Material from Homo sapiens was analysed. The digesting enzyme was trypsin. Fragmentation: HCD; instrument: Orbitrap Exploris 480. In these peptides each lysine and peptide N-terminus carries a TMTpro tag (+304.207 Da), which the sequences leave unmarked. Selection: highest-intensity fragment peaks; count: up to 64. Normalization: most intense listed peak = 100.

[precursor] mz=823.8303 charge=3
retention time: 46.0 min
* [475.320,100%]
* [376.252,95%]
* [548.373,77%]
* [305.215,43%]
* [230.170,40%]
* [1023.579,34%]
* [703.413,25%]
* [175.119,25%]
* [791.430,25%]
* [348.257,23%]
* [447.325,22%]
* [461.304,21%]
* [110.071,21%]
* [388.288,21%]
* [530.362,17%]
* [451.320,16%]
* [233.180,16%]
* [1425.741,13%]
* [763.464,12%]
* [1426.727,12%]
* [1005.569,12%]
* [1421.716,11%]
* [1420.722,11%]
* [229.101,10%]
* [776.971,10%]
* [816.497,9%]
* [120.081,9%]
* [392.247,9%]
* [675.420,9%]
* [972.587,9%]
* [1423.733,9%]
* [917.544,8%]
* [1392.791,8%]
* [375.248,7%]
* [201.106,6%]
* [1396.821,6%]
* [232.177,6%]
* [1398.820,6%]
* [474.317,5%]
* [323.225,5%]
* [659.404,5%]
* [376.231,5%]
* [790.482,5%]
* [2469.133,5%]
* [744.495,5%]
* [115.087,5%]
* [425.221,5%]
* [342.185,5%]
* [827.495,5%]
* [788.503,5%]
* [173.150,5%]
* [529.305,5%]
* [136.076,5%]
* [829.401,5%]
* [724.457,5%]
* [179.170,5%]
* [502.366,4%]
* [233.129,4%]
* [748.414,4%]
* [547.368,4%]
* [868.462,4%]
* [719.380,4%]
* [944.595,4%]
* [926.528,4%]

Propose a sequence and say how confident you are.
AVPMLTPKPYSQPK
How sure: near certain

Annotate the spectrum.
- imm. Y, 136.076
- PM-CO internal, 201.106
- PM internal, 229.101
- tag ion, 305.215
- PML internal, 342.185
- a1, 348.257
- b1, 376.252
- a2, 447.325
- y1, 451.320
- b2, 475.320
- y2-H2O, 530.362
- y2, 548.373
- y3-NH3, 659.404
- a4, 675.420
- b4, 703.413
- LTPK internal, 744.495
- y4, 763.464
- y8 2+, 776.971
- a5, 788.503
- PKPY internal, 790.482
- b5, 816.497
- y9 2+, 827.495
- b6, 917.544
- y5, 926.528
- PMLTPK internal, 972.587
- y6-H2O, 1005.569
- y6, 1023.579

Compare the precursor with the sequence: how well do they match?
The theoretical value, m/z 823.8288, yields a relative error of +1.8 ppm.

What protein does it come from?
LIM and calponin homology domains-containing protein 1 (LIMCH1, Q9UPQ0), residues 532 to 545.